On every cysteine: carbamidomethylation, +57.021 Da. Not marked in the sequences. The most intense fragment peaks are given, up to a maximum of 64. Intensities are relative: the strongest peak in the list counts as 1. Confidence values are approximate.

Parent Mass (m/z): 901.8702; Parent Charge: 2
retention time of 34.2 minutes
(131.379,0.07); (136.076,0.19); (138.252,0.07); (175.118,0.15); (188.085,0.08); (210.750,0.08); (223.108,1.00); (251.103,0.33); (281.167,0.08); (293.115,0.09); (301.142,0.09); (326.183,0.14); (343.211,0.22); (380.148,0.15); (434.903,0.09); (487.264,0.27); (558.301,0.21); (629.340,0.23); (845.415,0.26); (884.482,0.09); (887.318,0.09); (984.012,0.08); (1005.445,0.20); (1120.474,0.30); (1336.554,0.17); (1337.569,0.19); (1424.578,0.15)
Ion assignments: 175.118 y1 +R, 343.211 y3 +PA, 487.264 y5 +GS, 558.301 y6 +A, 629.340 y7 +A, 845.415 y9 +SE, 1005.445 y10 +C, 1120.474 y11 +D, 1336.554 y13 +SE, 251.103 b2 +SY, 380.148 b3 +E, 326.183 y3-NH3, 223.108 a2, 293.115 internal YE, 136.076 imm. Y, 1337.569 y13 iso1
Call: SYESSEDCSEAAGSPAR
Assignment confidence: very likely
Theoretical neutral mass: 1801.7061 Da
Backbone bonds with an ion: 11 of 16
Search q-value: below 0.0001
From protein: RNA demethylase ALKBH5 (ALKBH5, Q6P6C2)
Location: 371-387
Taxon: Homo sapiens
Precursor neutral mass: 1801.726 Da
Residues the ladder does not order: S1-Y2, S5-E6, S9-E10, G13-S14, P15-A16

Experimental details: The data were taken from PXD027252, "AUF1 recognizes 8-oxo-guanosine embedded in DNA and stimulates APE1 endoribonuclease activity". Biological source: Homo sapiens. Peptides were generated by digestion with trypsin. Spectra from Q Exactive, fragmentation method HCD.